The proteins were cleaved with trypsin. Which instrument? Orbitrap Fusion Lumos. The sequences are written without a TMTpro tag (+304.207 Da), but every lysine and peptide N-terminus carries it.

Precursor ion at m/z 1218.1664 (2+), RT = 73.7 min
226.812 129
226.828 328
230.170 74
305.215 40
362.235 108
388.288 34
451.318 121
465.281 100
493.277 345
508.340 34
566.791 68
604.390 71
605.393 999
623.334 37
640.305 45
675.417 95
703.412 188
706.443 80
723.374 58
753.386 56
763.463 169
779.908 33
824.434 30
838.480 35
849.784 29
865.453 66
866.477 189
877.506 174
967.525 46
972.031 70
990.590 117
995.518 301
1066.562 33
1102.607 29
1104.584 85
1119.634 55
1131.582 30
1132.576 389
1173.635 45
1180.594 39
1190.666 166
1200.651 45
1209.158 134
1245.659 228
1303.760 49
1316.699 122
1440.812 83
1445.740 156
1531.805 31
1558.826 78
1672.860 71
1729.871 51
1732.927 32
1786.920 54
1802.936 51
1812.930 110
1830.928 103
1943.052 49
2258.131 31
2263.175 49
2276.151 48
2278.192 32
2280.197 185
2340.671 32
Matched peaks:
- y1 +K, 451.318
- y2 +G, 508.340
- y3 +P, 605.393
- y4 +T, 706.443
- y5 +G, 763.463
- y6 +N, 877.506
- y7 +L, 990.590
- y8 +E, 1119.634
- y9 +A, 1190.666
- y10 +I, 1303.760
- y11 +H, 1440.812
- y13 +YE, 1732.927
- y15 +PL, 1943.052
- y15++, 972.031
- b1 +G, 362.235
- b2 +M, 493.277
- b4 +PL, 703.412
- b5 +Y, 866.477
- b6 +E, 995.518
- b7 +H, 1132.576
- b8 +I, 1245.659
- b8++, 623.334
- b9 +A, 1316.699
- b10 +E, 1445.740
- b10++, 723.374
- b11 +L, 1558.826
- b11++, 779.908
- b12 +N, 1672.860
- b13++ +G, 865.453
- b14 +T, 1830.928
- y8-NH3, 1102.607
- y9-NH3, 1173.635
- b14-H2O, 1812.930
- a2, 465.281
- a4, 675.417
- a5, 838.480
- a6, 967.525
- a7, 1104.584
- a14, 1802.936
- precursor-H2O++, 1209.158
- int. PLYEH, 640.305
- tag ion, 305.215
Proposed peptide: GMPLYEHIAELNGTPGK, 0.99
Formula: C97[13C]14H177N23[15N]4O31S; Theoretical neutral mass: 2434.3176 Da; Intensity explained: 79%; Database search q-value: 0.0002